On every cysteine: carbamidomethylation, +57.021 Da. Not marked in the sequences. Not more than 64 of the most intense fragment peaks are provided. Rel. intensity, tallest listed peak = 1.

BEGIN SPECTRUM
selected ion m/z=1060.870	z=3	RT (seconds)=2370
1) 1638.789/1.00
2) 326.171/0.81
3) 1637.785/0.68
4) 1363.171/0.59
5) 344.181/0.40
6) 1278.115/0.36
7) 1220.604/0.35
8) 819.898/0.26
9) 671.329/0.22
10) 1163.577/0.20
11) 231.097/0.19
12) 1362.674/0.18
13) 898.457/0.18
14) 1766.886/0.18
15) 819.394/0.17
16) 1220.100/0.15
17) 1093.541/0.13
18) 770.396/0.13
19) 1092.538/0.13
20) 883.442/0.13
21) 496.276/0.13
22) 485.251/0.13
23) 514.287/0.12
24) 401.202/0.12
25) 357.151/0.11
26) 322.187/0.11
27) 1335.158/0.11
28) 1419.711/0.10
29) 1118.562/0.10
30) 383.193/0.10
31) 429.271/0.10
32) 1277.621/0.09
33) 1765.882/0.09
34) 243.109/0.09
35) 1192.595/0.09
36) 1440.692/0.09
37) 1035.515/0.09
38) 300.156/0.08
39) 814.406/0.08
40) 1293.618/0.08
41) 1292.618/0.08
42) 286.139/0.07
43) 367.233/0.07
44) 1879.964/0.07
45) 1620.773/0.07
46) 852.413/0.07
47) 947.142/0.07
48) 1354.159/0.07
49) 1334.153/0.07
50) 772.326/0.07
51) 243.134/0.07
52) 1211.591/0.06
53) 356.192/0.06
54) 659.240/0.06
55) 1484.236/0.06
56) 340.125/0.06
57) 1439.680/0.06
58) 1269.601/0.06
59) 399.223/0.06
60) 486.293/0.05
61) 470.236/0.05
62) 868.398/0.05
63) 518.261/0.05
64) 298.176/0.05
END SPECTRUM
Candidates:
#1 LTEIGIDGFNNQLKPTFEAGHQVWYFR	0.99
PTMs: none
Chemical formula: C148H214N38O41
Matched intensity: 77%
Precursor neutral mass: 3179.588 Da
Marked peaks: [(322.19, "y2"), (485.25, "y3"), (671.33, "y4"), (770.40, "y5"), (898.46, "y6"), (1035.52, "y7"), (518.26, "y7(2+)"), (1092.54, "y8"), (1163.58, "y9"), (1292.62, "y10"), (1439.68, "y11"), (1637.79, "y13"), (819.39, "y13(2+)"), (1765.88, "y14"), (883.44, "y14(2+)"), (1220.10, "y20(2+)"), (1277.62, "y21(2+)"), (1334.15, "y22(2+)"), (1362.67, "y23(2+)"), (344.18, "b3"), (514.29, "b5"), (1620.77, "y13-NH3"), (1211.59, "y20-NH3(2+)"), (1354.16, "y23-NH3(2+)"), (326.17, "b3-H2O"), (496.28, "b5-H2O"), (486.29, "a5"), (231.10, "internal TE"), (243.11, "internal NQ"), (243.13, "internal EI"), (286.14, "internal GID"), (300.16, "internal EIG"), (356.19, "internal NQL"), (357.15, "internal NNQ"), (399.22, "internal IGID"), (401.20, "internal TEIG"), (470.24, "internal NNQL"), (819.90, "y13(2+) iso1"), (1093.54, "y8 iso1"), (1220.60, "y20(2+) iso1"), (1293.62, "y10 iso1"), (1440.69, "y11 iso1"), (1638.79, "y13 iso1"), (1766.89, "y14 iso1")]

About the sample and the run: Digestion: trypsin. The instrument was Q Exactive, and the fragmentation method was HCD.